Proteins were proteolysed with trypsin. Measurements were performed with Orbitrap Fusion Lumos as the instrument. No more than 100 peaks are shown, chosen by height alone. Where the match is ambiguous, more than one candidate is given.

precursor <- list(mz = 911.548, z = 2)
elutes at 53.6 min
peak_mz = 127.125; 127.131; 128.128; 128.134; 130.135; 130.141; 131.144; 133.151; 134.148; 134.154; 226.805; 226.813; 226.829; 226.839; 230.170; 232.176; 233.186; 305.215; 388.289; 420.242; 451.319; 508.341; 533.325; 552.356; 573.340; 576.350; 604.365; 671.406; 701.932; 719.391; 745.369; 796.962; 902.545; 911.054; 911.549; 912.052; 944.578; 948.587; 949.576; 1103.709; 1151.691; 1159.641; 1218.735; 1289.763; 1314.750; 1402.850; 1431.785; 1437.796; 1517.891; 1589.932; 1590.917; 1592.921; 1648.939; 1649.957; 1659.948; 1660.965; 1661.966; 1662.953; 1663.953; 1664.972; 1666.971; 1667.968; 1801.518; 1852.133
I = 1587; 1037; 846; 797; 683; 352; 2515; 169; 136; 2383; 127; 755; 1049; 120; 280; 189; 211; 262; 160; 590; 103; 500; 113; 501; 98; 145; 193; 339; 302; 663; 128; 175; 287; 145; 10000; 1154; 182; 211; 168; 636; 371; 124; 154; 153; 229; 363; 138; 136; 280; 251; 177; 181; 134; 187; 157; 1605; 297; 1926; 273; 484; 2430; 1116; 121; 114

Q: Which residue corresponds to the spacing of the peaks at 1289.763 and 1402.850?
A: Measured gap 113.087 versus residue mass 113.084: a match to leucine or isoleucine (L/I).

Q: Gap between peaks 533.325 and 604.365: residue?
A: The match is alanine (A): gap 71.040, residue mass 71.037.

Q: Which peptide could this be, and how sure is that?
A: (tmtpro)-DLADK(tmtpro)YGK(tmtpro)
How sure: very high, 99%

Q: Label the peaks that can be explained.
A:
y1	451.319
y2	508.341
y3	671.406
y4	1103.709
y4^2+	552.356
y5	1218.735
y6	1289.763
y7	1402.850
y7^2+	701.932
b1	420.242
b2	533.325
b3	604.365
b4	719.391
b5	1151.691
b5^2+	576.350
b6	1314.750
prec-H2O^2+	902.545
prec^2+	911.549
cleaved tag	305.215
tag reporter	127.125
tag reporter	127.131
tag reporter	128.128
tag reporter	128.134
tag reporter	130.135
tag reporter	130.141
tag reporter	131.144
tag reporter	133.151
tag reporter	134.148
tag reporter	134.154
prec^2+ M+1	912.052